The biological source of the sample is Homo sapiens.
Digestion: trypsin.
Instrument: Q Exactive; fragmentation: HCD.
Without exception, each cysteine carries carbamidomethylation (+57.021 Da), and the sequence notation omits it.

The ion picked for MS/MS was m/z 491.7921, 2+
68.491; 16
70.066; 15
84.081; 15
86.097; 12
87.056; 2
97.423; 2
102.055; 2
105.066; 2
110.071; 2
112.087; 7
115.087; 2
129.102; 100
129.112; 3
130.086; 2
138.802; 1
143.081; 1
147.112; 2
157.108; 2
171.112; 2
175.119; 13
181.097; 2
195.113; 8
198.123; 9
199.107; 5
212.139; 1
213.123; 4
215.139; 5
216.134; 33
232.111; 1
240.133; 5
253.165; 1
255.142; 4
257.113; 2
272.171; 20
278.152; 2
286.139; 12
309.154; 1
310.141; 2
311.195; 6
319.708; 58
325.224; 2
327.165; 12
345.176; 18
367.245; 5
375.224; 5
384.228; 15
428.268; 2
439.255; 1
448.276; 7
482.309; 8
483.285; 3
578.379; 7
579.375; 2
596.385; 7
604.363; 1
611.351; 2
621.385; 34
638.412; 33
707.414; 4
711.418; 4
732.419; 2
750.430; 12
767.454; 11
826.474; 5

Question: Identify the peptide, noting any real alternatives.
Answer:
#1 SKEPLRPR	0.99

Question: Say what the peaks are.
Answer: 70.066: P immonium, 84.081: K-NH3 immonium, 86.097: L/I immonium, 102.055: E immonium, 112.087: R-NH3 immonium, 129.112: R immonium, 157.108: y1-H2O, 175.119: y1, 198.123: b2-H2O, 199.107: b2-NH3, 216.134: b2, 255.142: y2-NH3, 272.171: y2, 311.195: y5-NH3++, 319.708: y5++, 327.165: b3-H2O, 345.176: b3, 367.245: PLR internal, 375.224: y6-H2O++, 384.228: y6++, 428.268: y3, 448.276: y7++, 483.285: p-NH3++, 621.385: y5-NH3, 638.412: y5, 711.418: b6, 750.430: y6-NH3, 767.454: y6